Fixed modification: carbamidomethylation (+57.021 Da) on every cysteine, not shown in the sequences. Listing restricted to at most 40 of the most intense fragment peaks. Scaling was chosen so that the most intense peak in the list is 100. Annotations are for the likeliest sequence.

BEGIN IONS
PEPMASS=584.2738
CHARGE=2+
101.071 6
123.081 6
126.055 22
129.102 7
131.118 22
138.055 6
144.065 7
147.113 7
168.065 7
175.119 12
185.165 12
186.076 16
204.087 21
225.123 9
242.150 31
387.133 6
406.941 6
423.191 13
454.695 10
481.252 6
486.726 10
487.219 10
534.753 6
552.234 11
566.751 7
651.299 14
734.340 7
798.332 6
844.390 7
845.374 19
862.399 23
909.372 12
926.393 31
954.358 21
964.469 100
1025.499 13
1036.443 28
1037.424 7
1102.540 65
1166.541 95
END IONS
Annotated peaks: {"y(1) +K": 147.113, "y(3) +M[Oxidation]E": 423.191, "y(4) +E": 552.234, "y(5) +V": 651.299, "y(6) +M[Oxidation]": 798.332, "y(7) +Q": 926.393, "b(2) +IQ": 242.150, "y(1)-18": 129.102, "y(6)-64": 734.340, "y(7)-64": 862.399, "y(7)-17": 909.372, "y(7)-18^2": 454.695, "y(8)-18": 1036.443, "y(8)-17": 1037.424, "b(2)-17": 225.123, "imm. Q": 101.071}
Putative peptide: IQQM[Oxidation]VEM[Oxidation]EK (99%)
Modifications: oxidation on M4 and oxidation on M7 | Calculated mass: 1166.5311 Da | Precursor mass error: +1.6 ppm | Residues whose order the peaks leave open: I1-Q2, M7-E8

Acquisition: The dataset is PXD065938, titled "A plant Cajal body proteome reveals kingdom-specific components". The sample originates from Nicotiana benthamiana. Recorded for this sample: material: leaf nuclear fractions and isolated Cajal bodies; extract: fluorescence-activated sorted nuclei and particles, crosslink reversed; method: label-free, Orbitrap Exploris 480, top20 HCD; pooled peak list. Cleavage enzyme: trypsin. Where isotope peaks gave a fragment's charge, it was converted to its singly charged m/z.